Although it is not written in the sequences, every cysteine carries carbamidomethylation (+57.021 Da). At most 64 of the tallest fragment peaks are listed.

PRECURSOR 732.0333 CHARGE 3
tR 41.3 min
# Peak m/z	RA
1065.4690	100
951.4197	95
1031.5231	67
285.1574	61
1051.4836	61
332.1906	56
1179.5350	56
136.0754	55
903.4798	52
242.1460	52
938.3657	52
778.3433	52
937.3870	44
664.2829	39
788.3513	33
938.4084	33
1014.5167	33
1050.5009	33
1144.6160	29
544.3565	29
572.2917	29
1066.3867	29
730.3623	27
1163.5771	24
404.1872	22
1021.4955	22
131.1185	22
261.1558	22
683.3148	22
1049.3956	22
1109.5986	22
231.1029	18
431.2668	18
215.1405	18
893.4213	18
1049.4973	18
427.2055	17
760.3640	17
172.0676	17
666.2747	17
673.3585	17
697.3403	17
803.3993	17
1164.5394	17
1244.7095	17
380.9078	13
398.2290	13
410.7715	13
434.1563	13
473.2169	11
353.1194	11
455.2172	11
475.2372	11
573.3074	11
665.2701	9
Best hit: KQGGSQS[Formyl]SYVLQTEELVANK
Confidence in the match: doubtful, 15%
Also possible: KQGGS[Formyl]QSSYVLQTEELVANK, doubtful, 15%; [Formyl]-KQGGSQSSYVLQTEELVANK, doubtful, 5%
Same sequence; the site is what is uncertain.
Precursor neutral mass: 2193.078 Da
Peak assignments under the best match: 261.1558 = y2, 332.1906 = y3, 431.2668 = y4, 903.4798 = y8, 1031.5231 = y9, 1144.6160 = y10, 788.3513 = b8, 951.4197 = b9, 1050.5009 = b10, 1163.5771 = b11, 1014.5167 = y9-NH3, 683.3148 = b7-H2O, 760.3640 = a8, 285.1574 = int VAN, 136.0754 = Y immonium

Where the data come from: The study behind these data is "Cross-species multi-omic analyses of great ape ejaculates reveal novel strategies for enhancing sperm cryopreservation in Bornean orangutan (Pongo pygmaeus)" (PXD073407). Species in the dataset: Pan troglodytes and Pongo pygmaeus. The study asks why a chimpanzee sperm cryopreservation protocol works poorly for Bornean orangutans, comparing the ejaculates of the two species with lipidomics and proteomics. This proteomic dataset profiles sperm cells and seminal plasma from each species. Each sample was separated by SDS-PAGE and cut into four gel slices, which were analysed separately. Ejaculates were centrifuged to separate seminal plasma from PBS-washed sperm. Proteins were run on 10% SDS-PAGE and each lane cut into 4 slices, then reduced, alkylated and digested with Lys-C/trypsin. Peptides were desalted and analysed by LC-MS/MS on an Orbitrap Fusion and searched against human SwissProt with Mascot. Experimental condition: material: seminal plasma. Protease: trypsin. The spectra were recorded on Orbitrap Fusion.